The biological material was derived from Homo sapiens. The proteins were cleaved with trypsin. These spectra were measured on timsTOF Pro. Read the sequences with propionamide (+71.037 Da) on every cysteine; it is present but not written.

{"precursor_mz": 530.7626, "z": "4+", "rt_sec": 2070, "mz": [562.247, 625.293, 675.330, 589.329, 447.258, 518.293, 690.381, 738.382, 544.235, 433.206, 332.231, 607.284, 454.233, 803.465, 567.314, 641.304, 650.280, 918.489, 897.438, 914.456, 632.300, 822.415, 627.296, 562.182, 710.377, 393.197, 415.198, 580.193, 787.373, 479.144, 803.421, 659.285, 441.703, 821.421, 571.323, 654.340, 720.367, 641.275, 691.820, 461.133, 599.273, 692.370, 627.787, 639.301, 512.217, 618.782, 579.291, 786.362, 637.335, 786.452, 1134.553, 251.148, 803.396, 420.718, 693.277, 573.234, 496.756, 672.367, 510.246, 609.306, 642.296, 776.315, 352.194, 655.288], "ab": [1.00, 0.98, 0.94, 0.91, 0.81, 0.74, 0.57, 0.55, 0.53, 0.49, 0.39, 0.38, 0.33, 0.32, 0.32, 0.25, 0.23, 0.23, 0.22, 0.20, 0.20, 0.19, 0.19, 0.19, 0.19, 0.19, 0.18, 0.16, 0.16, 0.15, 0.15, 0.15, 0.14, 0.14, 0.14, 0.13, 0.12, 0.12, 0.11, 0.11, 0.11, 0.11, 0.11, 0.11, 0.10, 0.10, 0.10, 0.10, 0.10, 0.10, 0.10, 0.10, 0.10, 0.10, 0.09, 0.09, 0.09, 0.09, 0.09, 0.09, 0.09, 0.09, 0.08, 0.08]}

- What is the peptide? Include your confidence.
  LHTTGDLTM[Oxidation]DTDLTAAN[Deamidated]GKK
Chance of being right: 98%

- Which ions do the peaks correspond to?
    251.148 b2
  332.231 y3
  352.194 b3
  447.258 y4
  479.144 int. M[Oxidation]DTD
  518.293 y5
  589.329 y6
  607.284 b6-18
  609.306 y12-64^2+
  625.293 b6
  632.300 y12-18^2+
  641.304 y12^2+
  650.280 b12-18^2+
  659.285 b12^2+
  672.367 y7-18
  690.381 y7
  691.820 y13^2+
  720.367 b7-18
  738.382 b7
  803.465 y8
  821.421 b8-18
  918.489 y9
  1134.553 y11

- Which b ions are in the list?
  b2, b3, b6, b7 and b12.

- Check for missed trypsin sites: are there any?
  missed=1; after K19.

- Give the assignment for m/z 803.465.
  The ion y8 gives the peak at m/z 803.465; it corresponds to the last 8 residues (LTAANGKK), charge 1+.

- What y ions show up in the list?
  y3, y4, y5, y6, y7, y8, y9, y11, y12 and y13.